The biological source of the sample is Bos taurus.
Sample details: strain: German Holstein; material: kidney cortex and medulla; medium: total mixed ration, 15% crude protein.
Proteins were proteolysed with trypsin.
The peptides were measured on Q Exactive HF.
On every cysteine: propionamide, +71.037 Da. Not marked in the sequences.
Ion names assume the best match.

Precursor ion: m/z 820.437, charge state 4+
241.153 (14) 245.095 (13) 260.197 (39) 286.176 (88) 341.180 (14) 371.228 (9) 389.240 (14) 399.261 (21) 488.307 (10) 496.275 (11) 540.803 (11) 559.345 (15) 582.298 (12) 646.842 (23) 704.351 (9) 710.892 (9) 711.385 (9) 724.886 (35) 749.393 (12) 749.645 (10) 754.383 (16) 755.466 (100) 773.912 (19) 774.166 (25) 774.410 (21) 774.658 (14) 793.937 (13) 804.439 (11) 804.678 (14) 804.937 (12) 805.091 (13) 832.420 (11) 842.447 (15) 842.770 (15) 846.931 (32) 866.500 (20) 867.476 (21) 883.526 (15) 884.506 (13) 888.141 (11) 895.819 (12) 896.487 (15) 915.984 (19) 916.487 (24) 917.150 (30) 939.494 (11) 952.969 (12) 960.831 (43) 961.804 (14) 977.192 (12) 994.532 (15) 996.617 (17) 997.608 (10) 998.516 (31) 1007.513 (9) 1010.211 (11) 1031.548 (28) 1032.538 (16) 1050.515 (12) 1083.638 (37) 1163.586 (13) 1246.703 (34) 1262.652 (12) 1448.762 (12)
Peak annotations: internal PM(ox) 245.095; y2 260.197; b3 286.176; internal PDK 341.180; y3-H2O 371.228; y3 389.240; b4 399.261; y4 488.307; internal PVAVE 496.275; b10++ 540.803; y5 559.345; b12++ 646.842; b14++ 724.886; b7 754.383; y7 755.466; y28++++ 773.912; y28++++ 13C 774.166; y14++ 793.937; prec-CH4SO++++ 804.439; y23+++ 842.447; b16++ 846.931; y8-NH3 866.500; b8 867.476; y8 883.526; y24+++ 888.141; y16++ 915.984; y16++ 13C 916.487; y25+++ 917.150; b18++ 952.969; y26+++ 960.831; y9 996.617; y27+++ 998.516; y28+++ 1031.548; y10 1083.638; y11 1246.703; b14 1448.762
Best hit: SVVLMSHLGRPDGVPM(ox)PDKYSLQPVAVELK
Estimated confidence: very high
Runners-up: nothing close
Elemental formula: C146H240N38O43S2
Monoisotopic mass: 3277.7203 Da
Share of listed intensity explained: 72%
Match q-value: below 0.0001
Residues the ladder does not order: S1-V2, G9-R10, P11-D12, G13-V14, P15-M16, P17-D18, P24-V25, L29-K30